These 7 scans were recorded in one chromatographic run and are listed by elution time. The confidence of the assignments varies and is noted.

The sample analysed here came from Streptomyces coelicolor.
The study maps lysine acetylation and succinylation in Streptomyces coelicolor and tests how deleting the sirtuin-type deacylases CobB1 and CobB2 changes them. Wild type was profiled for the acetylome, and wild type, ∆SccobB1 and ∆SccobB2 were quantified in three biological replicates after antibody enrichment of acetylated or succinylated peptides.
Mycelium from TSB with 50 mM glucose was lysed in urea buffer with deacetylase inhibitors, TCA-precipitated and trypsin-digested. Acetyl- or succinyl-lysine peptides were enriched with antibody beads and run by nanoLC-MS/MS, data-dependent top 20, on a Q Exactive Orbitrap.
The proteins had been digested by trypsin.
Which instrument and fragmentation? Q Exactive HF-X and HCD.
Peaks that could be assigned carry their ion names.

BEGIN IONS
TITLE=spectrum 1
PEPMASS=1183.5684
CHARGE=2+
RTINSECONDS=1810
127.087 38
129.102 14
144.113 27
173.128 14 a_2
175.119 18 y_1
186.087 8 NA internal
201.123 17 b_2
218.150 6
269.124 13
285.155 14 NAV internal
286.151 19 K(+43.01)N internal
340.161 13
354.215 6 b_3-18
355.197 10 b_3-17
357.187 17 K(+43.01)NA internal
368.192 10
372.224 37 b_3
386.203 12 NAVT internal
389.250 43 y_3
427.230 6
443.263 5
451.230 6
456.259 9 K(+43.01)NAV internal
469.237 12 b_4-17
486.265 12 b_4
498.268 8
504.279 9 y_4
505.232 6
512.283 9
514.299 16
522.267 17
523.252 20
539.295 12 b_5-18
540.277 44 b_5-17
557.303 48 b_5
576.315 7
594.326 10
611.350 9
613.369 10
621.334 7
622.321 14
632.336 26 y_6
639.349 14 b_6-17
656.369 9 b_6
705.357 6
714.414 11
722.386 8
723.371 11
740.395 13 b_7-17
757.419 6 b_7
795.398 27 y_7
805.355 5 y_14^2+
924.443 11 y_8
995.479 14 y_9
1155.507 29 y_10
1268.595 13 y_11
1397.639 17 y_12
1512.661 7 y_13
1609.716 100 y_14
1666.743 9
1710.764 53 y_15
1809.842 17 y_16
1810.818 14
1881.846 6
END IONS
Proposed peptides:
1. SLK(+43.01)NAVTPDEIC(+57.02)AEYGADTLR	90%
Mods: carbamylation on K3 and carbamidomethylation on C12; Chemical formula: C99H160N28O37S; Cleavages seen: 17 of 20; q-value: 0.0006

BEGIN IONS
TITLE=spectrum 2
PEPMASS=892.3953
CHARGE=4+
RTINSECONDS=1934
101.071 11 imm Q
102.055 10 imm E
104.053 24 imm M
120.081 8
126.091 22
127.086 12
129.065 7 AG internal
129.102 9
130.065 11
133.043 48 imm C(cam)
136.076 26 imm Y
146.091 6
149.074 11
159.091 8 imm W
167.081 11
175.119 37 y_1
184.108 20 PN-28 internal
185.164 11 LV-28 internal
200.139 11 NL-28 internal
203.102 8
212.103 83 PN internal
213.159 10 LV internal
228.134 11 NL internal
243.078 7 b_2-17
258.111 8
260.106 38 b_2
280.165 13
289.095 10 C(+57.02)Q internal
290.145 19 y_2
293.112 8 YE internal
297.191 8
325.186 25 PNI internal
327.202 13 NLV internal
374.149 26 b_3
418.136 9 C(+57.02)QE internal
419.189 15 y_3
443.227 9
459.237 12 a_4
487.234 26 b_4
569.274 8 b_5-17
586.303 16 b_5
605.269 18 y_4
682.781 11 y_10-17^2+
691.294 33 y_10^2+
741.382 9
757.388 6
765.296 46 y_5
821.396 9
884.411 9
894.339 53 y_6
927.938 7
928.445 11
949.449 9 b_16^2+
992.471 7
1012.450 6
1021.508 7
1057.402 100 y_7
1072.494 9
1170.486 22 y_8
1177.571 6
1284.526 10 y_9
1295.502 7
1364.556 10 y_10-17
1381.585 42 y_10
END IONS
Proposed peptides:
1. MQNLVK(+43.01)SEGLHTVC(+57.02)QEAGC(+57.02)PNIYEC(+57.02)WEDR	90%
Mods: carbamylation on K6, carbamidomethylation on C14, carbamidomethylation on C19 and carbamidomethylation on C25; Chemical formula: C148H228N44O51S4; Cleavages seen: 15 of 28; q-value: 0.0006

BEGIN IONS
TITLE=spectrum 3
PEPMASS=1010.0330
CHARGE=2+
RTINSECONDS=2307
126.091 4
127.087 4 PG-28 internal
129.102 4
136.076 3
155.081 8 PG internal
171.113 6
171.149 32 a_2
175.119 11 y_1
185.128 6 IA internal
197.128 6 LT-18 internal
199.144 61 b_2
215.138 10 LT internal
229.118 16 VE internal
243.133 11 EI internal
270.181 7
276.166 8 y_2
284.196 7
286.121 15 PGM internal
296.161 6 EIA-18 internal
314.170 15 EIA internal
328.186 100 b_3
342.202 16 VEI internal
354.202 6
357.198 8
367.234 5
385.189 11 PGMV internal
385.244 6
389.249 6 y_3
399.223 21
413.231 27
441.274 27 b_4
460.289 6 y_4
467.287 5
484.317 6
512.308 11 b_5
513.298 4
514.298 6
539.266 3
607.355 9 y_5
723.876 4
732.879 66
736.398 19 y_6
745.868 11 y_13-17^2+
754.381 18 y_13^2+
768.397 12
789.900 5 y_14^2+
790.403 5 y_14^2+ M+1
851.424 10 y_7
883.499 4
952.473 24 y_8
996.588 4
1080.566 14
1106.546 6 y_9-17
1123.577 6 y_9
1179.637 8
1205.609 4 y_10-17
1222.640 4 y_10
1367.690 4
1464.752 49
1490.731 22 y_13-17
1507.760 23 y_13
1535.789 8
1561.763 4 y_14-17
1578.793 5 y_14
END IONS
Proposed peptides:
1. VVEIAPGMVK(+43.01)TDEFALTR	85%
Mods: carbamylation on K10; Chemical formula: C89H147N23O28S; Cleavages seen: 14 of 17; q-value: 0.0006

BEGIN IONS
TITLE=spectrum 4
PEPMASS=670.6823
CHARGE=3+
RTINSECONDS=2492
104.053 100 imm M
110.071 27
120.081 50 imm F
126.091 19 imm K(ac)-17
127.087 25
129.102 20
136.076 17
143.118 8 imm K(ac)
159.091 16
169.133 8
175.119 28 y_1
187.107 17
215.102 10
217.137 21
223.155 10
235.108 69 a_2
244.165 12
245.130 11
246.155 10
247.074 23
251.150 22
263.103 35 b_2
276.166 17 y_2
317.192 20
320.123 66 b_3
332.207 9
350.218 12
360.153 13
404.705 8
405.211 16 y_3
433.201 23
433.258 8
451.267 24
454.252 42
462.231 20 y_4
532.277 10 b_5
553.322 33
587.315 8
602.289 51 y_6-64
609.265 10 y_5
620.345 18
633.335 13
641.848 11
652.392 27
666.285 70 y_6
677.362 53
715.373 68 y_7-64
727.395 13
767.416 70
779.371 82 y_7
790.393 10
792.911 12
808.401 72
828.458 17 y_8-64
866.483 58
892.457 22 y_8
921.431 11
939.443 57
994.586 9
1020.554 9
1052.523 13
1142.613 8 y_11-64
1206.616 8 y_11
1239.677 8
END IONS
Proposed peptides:
1. DFGLVTK(+42.01)SNLILGM(+15.99)GETR at M+1	95%
Mods: acetylation on K7 and oxidation on M14; Chemical formula: C87H145N23O29S; Cleavages seen: 12 of 17; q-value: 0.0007

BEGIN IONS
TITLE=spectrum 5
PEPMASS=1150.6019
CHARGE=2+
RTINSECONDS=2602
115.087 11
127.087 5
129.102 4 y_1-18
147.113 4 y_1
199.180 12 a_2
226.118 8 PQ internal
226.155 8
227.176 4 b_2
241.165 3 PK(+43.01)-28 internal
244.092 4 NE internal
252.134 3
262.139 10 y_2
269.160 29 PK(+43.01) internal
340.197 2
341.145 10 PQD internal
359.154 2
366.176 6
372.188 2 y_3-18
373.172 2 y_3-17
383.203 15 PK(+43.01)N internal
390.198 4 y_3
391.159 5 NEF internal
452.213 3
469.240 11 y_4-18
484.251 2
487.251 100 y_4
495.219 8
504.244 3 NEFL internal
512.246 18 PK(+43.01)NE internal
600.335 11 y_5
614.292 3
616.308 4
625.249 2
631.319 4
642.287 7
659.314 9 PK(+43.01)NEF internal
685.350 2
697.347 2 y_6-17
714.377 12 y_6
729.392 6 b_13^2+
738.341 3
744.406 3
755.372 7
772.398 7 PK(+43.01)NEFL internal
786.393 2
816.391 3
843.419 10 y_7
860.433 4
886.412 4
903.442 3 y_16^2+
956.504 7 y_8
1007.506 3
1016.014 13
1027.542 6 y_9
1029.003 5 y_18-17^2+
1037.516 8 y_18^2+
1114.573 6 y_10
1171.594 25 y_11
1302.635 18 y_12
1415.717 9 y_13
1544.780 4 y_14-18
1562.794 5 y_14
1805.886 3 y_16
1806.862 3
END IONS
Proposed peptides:
1. LIPK(+43.01)NEFLMGSALENLPQDK	90%
Mods: carbamylation on K4; Chemical formula: C102H166N26O32S; Cleavages seen: 16 of 19; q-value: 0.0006

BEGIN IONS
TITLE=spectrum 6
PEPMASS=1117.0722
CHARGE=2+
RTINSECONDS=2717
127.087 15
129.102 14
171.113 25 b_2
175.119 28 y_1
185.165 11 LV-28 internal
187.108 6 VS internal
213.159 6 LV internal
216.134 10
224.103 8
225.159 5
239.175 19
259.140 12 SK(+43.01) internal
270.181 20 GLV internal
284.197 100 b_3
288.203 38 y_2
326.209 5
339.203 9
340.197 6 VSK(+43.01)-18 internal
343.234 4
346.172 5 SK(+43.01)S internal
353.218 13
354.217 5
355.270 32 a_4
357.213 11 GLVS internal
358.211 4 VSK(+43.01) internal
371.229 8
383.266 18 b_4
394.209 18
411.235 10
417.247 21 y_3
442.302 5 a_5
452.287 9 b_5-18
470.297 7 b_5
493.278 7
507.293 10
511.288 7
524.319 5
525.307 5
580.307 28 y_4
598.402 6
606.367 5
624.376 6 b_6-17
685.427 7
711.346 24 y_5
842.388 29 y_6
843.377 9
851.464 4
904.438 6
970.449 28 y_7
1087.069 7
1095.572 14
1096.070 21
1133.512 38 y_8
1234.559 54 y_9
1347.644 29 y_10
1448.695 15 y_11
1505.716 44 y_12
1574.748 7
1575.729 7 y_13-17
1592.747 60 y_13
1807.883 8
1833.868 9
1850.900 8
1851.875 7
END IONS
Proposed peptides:
1. IGLVSK(+43.01)SGTLTYQMMYELR	90%
Mods: carbamylation on K6; Chemical formula: C98H161N25O30S2; Cleavages seen: 17 of 18; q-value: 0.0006

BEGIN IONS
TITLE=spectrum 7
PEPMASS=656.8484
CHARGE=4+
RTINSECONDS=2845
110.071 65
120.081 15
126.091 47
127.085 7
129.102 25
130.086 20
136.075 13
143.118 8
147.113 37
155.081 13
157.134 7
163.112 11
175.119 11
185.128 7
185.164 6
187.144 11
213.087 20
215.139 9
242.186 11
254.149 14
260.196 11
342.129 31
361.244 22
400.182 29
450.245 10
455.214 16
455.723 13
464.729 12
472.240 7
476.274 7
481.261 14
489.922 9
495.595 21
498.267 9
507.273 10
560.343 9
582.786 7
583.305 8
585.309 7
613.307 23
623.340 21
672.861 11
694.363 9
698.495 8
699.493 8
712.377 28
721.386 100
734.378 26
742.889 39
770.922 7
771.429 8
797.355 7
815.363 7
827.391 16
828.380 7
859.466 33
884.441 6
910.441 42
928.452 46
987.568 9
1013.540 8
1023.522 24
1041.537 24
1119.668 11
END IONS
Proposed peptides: not identified